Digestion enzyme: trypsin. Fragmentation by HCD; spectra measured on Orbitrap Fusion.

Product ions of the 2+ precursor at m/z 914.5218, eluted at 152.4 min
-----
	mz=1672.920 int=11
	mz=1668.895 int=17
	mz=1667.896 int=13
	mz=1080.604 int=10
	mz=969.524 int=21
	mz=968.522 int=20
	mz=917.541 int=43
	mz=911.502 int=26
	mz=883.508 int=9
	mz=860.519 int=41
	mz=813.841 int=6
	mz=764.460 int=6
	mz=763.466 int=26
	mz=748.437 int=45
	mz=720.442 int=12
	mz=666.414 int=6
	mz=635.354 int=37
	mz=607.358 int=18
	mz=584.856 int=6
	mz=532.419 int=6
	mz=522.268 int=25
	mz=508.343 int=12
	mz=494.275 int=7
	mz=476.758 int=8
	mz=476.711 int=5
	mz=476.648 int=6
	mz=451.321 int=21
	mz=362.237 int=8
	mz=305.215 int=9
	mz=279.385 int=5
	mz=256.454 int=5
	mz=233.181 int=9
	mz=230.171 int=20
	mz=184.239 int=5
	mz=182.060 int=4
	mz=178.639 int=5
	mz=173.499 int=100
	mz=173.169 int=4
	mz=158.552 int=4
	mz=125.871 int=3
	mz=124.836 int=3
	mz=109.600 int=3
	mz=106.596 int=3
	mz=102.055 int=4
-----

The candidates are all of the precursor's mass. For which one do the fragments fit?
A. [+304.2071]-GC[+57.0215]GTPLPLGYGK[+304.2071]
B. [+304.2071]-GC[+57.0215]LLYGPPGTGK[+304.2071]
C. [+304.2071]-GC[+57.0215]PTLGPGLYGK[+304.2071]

Candidate B.

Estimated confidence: 0.99
Assigned peaks:
- tag ion, 305.215
- b1, 362.237
- y1, 451.321
- a2, 494.275
- y2, 508.343
- b2, 522.268
- a3, 607.358
- b3, 635.354
- y4, 666.414
- a4, 720.442
- b4, 748.437
- y5, 763.466
- y6, 860.519
- a5, 883.508
- b5, 911.502
- y7, 917.541
- b6, 968.522
- b6 13C, 969.524
- y8, 1080.604